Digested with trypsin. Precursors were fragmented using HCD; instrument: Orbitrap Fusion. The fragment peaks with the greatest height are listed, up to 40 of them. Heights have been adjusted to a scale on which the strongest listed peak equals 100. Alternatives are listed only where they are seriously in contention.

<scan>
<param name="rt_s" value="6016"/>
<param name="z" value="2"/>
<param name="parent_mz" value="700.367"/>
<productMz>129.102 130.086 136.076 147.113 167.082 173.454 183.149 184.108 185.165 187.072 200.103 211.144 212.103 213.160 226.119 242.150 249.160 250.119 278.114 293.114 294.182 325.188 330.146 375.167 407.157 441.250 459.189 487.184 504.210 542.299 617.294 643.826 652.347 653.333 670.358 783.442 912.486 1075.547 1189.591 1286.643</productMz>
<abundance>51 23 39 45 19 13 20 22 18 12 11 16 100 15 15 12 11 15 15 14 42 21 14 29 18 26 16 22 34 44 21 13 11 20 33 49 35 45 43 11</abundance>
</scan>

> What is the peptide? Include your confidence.
- IPNYEIQTFFK, very strong

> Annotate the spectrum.
147.113 = y1+; 294.182 = y2+; 441.250 = y3+; 542.299 = y4+; 670.358 = y5+; 783.442 = y6+; 912.486 = y7+; 1075.547 = y8+; 1189.591 = y9+; 1286.643 = y10+; 643.826 = y10++; 211.144 = b2+; 325.188 = b3+; 617.294 = b5+; 129.102 = y1-H2O+; 130.086 = y1-NH3+; 652.347 = y5-H2O+; 653.333 = y5-NH3+; 183.149 = a2+; 184.108 = int(PN-CO); 212.103 = int(PN); 242.150 = int(IQ); 250.119 = int(NY-CO); 278.114 = int(NY); 293.114 = int(YE); 375.167 = int(PNY); 407.157 = int(NYE); 504.210 = int(PNYE); 136.076 = imm. Y

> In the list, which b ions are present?
b2, b3 and b5.